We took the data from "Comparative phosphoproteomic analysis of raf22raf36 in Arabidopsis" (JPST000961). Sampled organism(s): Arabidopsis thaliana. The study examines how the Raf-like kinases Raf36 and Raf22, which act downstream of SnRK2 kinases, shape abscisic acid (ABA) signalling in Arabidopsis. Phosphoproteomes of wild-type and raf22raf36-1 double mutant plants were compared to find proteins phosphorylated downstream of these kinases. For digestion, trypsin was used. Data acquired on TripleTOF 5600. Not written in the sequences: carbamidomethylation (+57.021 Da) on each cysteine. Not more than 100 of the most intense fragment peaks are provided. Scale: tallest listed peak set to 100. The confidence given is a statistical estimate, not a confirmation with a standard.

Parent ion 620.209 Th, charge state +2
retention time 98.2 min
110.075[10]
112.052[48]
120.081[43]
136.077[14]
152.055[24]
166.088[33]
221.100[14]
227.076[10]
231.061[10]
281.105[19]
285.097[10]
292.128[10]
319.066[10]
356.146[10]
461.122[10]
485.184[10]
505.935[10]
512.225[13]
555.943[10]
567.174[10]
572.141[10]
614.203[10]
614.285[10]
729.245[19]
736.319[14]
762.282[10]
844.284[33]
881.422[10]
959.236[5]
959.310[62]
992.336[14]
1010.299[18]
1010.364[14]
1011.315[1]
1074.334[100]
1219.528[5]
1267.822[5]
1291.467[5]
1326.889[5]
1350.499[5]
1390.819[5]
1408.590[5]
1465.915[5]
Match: HM(ox)AEEDDDDF
Estimated confidence: 0.99
Modifications: oxidation on M2; Formula: C49H66N12O24S; Theoretical neutral mass: 1238.4034 Da; Backbone bonds with an ion: 8 of 9; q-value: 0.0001; Neutral mass: 1238.403 Da
Fragment matches: 166.09 is y1, 281.11 is y2, 285.10 is b2, 356.15 is b3, 485.18 is b4, 614.20 is b5, 729.25 is b6, 844.28 is b7, 959.31 is b8, 1074.33 is b9, 221.10 is b2-CH4SO, 110.08 is a1, 231.06 is DD internal, 461.12 is DDDD internal, 120.08 is Imm-F